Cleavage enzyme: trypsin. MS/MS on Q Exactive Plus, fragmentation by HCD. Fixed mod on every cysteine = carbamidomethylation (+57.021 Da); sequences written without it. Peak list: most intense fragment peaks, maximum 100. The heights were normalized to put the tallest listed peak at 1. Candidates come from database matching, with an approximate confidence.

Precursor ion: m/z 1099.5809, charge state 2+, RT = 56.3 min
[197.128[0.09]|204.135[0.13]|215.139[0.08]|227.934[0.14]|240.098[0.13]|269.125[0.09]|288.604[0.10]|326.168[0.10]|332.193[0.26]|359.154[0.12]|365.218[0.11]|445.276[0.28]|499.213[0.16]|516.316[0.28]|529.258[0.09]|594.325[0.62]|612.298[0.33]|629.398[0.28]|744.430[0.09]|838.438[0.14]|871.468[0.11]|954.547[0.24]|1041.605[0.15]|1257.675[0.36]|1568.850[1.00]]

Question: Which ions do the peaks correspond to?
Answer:
204.14,y2
332.19,y3
445.28,y4
516.32,y5
629.40,y6
744.43,y7
954.55,y9
1041.61,y10
1257.68,y12
1568.85,y15
215.14,b2
529.26,b5
197.13,b2-H2O
326.17,b3-H2O
612.30,b6-H2O
359.15,internal TEQ

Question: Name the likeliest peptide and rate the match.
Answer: ITEQGTPTLTDSPLDLAIQGK
ID confidence: 0.99

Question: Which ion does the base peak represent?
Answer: m/z 1568.850 is labelled y15, which refers to the last 15 residues (PTLTDSPLDLAIQGK), charge 1+.

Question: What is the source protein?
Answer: Flagellar basal-body rod protein FlgG (flgG, Q06172), residues 80 to 100.